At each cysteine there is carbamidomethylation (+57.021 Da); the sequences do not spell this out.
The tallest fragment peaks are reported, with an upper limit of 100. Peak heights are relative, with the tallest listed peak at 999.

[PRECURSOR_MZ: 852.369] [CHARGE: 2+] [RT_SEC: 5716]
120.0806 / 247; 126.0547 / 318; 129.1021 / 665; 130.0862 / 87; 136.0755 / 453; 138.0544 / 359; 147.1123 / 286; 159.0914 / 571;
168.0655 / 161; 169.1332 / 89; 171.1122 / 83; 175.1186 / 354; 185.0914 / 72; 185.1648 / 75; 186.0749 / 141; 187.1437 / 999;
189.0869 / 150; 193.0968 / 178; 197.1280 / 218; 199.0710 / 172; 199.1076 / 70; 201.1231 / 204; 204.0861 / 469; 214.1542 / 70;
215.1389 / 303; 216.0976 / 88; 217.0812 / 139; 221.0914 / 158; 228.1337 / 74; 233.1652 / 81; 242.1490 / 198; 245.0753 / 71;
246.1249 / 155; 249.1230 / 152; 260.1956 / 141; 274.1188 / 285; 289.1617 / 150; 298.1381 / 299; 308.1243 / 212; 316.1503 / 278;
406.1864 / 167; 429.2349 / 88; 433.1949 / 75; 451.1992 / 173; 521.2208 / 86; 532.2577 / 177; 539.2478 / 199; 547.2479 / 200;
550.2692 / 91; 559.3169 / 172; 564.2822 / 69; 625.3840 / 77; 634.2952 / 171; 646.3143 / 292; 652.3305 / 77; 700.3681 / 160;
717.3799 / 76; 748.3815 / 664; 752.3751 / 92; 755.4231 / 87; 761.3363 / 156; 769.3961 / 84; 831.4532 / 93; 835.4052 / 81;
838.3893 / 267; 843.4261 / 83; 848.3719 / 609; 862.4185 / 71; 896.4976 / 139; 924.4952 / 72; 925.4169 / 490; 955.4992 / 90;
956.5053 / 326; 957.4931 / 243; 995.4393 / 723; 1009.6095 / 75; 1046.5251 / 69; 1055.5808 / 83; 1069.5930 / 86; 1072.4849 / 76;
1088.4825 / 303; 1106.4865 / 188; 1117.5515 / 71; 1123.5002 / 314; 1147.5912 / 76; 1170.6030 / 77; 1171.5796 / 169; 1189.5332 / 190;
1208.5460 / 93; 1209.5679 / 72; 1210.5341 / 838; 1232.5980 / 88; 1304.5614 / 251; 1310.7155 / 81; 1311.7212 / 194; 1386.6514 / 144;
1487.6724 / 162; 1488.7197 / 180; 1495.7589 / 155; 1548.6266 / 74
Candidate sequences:
1. GYSWSQFSDVEENR (confidence 99%)
Share of listed intensity explained: 27% | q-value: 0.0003 | Measured neutral mass: 1702.723 Da | Stretches of unproven order: G1-Y2
Assigned peaks:
F immonium: 120.0806
Y immonium: 136.0755
W immonium: 159.0914
y1: 175.1186
a2: 193.0968
b2: 221.0914
y2: 289.1617
b3: 308.1243
y4: 547.2479
y5: 646.3143
y6: 761.3363
y7: 848.3719
y8: 995.4393
y9: 1123.5002
y10: 1210.5341

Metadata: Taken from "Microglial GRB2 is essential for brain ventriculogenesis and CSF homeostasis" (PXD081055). Sample from Mus musculus. Sample conditions: material: whole brain; genotype: wild type (Grb2 fl/fl control). Cleavage enzyme: trypsin. Which instrument and fragmentation? Q Exactive Plus and HCD.